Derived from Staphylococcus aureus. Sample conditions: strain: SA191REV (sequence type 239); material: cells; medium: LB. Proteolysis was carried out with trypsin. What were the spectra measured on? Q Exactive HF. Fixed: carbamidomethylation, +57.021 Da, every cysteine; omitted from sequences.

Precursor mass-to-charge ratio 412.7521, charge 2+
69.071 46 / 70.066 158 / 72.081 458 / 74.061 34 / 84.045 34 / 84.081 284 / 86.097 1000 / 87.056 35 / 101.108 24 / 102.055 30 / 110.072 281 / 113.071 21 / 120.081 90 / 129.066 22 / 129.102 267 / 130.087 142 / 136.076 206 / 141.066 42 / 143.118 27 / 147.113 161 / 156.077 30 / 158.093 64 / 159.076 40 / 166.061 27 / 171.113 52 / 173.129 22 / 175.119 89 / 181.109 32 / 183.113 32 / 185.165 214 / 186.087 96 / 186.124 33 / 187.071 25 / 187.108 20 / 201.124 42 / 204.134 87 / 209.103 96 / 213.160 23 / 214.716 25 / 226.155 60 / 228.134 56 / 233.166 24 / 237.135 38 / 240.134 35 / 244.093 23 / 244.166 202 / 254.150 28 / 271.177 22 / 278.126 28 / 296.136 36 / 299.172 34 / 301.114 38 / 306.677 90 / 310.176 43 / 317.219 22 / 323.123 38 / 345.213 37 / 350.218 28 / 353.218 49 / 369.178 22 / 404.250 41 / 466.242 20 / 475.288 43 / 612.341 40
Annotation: 147.113 is y(1), 204.134 is y(2), 317.219 is y(3), 404.250 is y(4), 475.288 is y(5), 612.341 is y(6), 306.677 is y(6)^2, 213.160 is b(2), 350.218 is b(3), 129.102 is y(1)-H2O, 130.087 is y(1)-NH3, 186.124 is y(2)-H2O, 187.108 is y(2)-NH3, 185.165 is a(2), 141.066 is int(AS-H2O), 143.118 is int(IG-CO), 159.076 is int(AS), 171.113 is int(IG), 173.129 is int(SI-CO), 181.109 is int(HA-CO), 183.113 is int(SI-H2O), 201.124 is int(SI), 209.103 is int(HA), 237.135 is int(VH), 278.126 is int(HAS-H2O), 296.136 is int(HAS), 72.081 is Imm-V, 84.081 is Imm-K-NH3, 86.097 is Imm-L/I, 101.108 is Imm-K, 110.072 is Imm-H
Putative peptide: IVHASIGK
Assignment confidence: very high, 99%
Mods: none; Elemental formula: C37H65N11O10; Precursor error: -2.4 ppm; Backbone bonds with an ion: 6 of 7; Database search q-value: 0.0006; Neutral mass: 823.490 Da; Stretches of unproven order: I1-V2